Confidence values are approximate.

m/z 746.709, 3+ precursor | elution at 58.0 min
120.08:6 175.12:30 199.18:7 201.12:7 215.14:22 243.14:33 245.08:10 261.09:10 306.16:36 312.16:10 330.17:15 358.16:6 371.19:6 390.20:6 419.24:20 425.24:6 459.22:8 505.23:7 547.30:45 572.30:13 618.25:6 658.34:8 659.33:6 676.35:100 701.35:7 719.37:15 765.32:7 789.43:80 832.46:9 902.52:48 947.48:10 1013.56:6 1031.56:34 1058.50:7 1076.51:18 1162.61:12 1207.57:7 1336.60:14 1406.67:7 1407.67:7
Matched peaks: 175.12 [y1+ +R] | 306.16 [y2+ +M] | 419.24 [y3+ +L] | 547.30 [y4+ +Q] | 676.35 [y5+ +E] | 789.43 [y6+ +L] | 902.52 [y7+ +L] | 1031.56 [y8+ +E] | 1162.61 [y9+ +M] | 1406.67 [y11+ +DE] | 243.14 [b2+ +IE] | 330.17 [b3+ +S] | 719.37 [b6+ +LEF] | 832.46 [b7+ +L] | 947.48 [b8+ +D] | 1076.51 [b9+ +E] | 1207.57 [b10+ +M] | 1336.60 [b11+ +E] | 658.34 [y5-H2O+] | 659.33 [y5-NH3+] | 1013.56 [y8-H2O+] | 312.16 [b3-H2O+] | 425.24 [b4-H2O+] | 701.35 [b6-H2O+] | 1058.50 [b9-H2O+] | 215.14 [a2+] | 201.12 [int. SL] | 245.08 [int. DE] | 261.09 [int. EM] | 358.16 [int. LDE] | 371.19 [int. LEQ] | 390.20 [int. LEF] | 505.23 [int. EFLD] | 120.08 [Imm-F] | 1407.67 [y11+ M+1]
Peptide call: IESLEFLDEMELLEQLMR, 99%
Explained intensity: 94% | Bonds covered: 14 of 17 | From protein: Leucine carboxyl methyltransferase 1 (LCMT1, Q9UIC8) | Residues: 296-313 | Organism: Homo sapiens | Order taken from the database: I1-E2, L4-F6

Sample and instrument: Source organism: Homo sapiens. Proteolysis: trypsin. Spectra were acquired by HCD fragmentation.